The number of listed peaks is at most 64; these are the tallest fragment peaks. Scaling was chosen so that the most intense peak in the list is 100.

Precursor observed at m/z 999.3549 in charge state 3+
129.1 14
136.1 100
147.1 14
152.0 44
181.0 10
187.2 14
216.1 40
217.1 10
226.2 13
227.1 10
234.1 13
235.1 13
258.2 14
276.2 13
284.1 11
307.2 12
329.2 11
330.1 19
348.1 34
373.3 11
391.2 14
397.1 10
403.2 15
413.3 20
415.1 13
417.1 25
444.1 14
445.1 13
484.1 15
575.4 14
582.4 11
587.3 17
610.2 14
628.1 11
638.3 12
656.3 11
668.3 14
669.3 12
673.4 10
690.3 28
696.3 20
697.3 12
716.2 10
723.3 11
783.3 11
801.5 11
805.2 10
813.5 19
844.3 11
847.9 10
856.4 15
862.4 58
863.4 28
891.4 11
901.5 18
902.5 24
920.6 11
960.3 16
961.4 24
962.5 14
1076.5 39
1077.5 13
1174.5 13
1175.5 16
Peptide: SQLDDHPES[+79.9663]DEENFVDVGDDS[+79.9663]DDEK - 99%
Mods: phosphorylation on S9 and phosphorylation on S21; Cleavages seen: 11 of 24; Protein match: CCAAT/enhancer-binding protein zeta (Cebpz, P53569); Position in protein: 621-645; Protein's organism: Mus musculus; Neutral mass: 2995.043 Da
Identified fragments:
862.4 → b14++ or y8-H3PO4
216.1 → b2
1076.5 → y10-H3PO4
690.3 → y6-H3PO4
961.4 → y9-H3PO4
696.3 → b6
813.5 → b14-H3PO4++ or y20+++
1175.5 → y11-H3PO4
960.3 → y8
129.1 → y1-H2O
391.2 → y3
575.4 → y5-H3PO4
962.5 → y9-H3PO4 isotope
147.1 → y1
258.2 → y2-H2O
444.1 → b4
1174.5 → y10
276.2 → y2
1077.5 → y10-H3PO4 isotope
697.3 → b6 isotope
373.3 → y3-H2O
656.3 → y5-NH3
329.2 → b3
920.6 → b16-H3PO4++
673.4 → y5
397.1 → b7++
805.2 → y7-H3PO4
847.9 → y15-H3PO4++

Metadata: The biological source of the sample is Mus musculus. The instrument used was Orbitrap Fusion Lumos. Low-resolution MS/MS; allow 0.5 m/z on fragment masses.